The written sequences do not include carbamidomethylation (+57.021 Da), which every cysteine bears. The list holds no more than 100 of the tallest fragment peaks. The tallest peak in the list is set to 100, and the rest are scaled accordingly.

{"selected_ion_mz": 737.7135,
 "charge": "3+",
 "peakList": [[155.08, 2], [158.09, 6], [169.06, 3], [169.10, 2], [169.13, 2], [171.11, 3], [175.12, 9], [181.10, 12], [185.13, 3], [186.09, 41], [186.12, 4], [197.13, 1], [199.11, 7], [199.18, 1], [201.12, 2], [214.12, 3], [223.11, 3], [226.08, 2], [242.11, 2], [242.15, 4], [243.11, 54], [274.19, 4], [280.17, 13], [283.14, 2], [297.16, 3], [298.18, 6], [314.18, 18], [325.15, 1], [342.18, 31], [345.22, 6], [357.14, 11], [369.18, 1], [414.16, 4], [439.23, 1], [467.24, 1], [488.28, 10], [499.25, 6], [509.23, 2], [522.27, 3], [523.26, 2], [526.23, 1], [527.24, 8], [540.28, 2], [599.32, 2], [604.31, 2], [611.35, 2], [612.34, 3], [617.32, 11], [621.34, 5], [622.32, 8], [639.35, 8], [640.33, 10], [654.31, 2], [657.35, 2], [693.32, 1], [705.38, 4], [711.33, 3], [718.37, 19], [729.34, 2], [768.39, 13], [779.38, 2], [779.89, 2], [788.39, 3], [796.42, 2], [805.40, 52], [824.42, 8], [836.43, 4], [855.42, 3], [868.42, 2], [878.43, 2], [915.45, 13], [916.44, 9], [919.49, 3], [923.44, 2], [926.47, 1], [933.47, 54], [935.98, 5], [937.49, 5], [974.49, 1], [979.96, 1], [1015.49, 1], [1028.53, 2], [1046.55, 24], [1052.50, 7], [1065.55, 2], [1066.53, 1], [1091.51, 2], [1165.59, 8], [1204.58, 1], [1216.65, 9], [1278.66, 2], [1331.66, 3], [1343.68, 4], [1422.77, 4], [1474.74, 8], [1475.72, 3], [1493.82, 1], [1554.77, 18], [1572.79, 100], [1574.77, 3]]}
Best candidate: NAGVPTVPGSDGLLQSTEEAIR (confident)
Formula: C93H155N27O35
Precursor error: +0.4 ppm
Intensity explained: 81%
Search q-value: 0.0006
Protein match: Biotin carboxylase (C24_LOCUS23566, A0A5S9Y8M3)
Position in protein: 197-218
Observed mass: 2210.119 Da
Order taken from the database: N1-A2, G9-D11, E19-I21
Fragment annotation: 155.08 int(PG), 158.09 a2, 169.06 b2-NH3, 169.13 int(VP-CO), 171.11 int(GL), 175.12 y1, 181.10 int(PT-H2O), 185.13 int(AI), 186.09 b2, 197.13 int(VP), 199.11 int(PT), 201.12 int(TV), 226.08 b3-NH3, 242.11 int(PGS), 242.15 int(LQ), 243.11 b3, 280.17 int(VPT-H2O), 298.18 int(VPT), 314.18 a4, 325.15 b4-NH3, 342.18 b4, 357.14 int(PGSD), 414.16 int(PGSDG), 439.23 b5, 467.24 y8 2+, 488.28 y4, 522.27 b6-H2O, 523.26 b6-NH3, 527.24 int(PGSDGL), 540.28 b6, 599.32 y5-H2O, 611.35 a7, 617.32 y5, 621.34 b7-H2O, 622.32 b7-NH3, 639.35 b7, 718.37 y6, 805.40 y7, 836.43 y16 2+, 878.43 y17-NH3 2+, 915.45 y8-H2O, 916.44 y8-NH3, 926.47 y18-H2O 2+, 933.47 y8, 1028.53 y9-H2O, 1046.55 y9, 1052.50 b12, 1165.59 b13, 1216.65 y11, 1278.66 b14, 1475.72 y14, 1554.77 y15-H2O, 1572.79 y15

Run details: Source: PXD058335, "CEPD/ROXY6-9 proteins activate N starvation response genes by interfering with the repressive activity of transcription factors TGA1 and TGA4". The sample under study is from Arabidopsis thaliana. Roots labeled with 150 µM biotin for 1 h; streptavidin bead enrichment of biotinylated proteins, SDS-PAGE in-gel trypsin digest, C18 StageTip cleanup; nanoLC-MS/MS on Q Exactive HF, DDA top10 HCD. Sample details: strain: Col-0; material: root; treatment: biotin 150 µM, 1 h; extract: streptavidin pull-down of biotinylated proteins. The peptides result from digestion with trypsin. MS used: Q Exactive HF. Fragment peaks have been charge-reduced to 1+ wherever their charge could be determined.